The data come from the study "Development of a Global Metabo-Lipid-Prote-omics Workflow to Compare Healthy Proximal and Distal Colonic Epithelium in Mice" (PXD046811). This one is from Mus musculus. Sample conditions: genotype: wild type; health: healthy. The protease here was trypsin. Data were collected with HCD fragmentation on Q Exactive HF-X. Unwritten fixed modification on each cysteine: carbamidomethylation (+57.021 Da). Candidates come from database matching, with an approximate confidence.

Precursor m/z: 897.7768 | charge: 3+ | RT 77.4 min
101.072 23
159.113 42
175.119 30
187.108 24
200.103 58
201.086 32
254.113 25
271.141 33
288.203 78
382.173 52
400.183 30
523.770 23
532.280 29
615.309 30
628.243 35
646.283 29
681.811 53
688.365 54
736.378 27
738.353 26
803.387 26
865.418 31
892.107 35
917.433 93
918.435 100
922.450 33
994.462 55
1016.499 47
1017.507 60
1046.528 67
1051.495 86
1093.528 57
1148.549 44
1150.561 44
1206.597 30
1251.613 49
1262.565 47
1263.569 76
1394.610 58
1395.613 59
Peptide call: RLQEDKEQMAQQLVEETQGFQR (0.90)
Chemical formula: C112H183N35O40S | Calculated monoisotopic mass: 2690.3082 Da | Cleavages seen: 7 of 21 | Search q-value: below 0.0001 | Taxon: Mus musculus | Observed mass: 2690.309 Da | Order not fixed by the main ion series: R1-A10, T17-Q21
Fragment assignments: y1 = 175.119, y6 = 736.378, y7 = 865.418, y8 = 994.462, y9 = 1093.528, y10 = 1206.597, b10++ = 615.309, y17-H2O++ = 1016.499, parent-NH3+++ = 892.107, Imm-Q = 101.072
Another precursor seems to contribute: EAAQMDMVNDGVEDLR [z=2] - b2 = 201.086, y2 = 288.203, b4 = 400.183, y6 = 688.365, y7 = 803.387, y8 = 917.433, y11 = 1262.565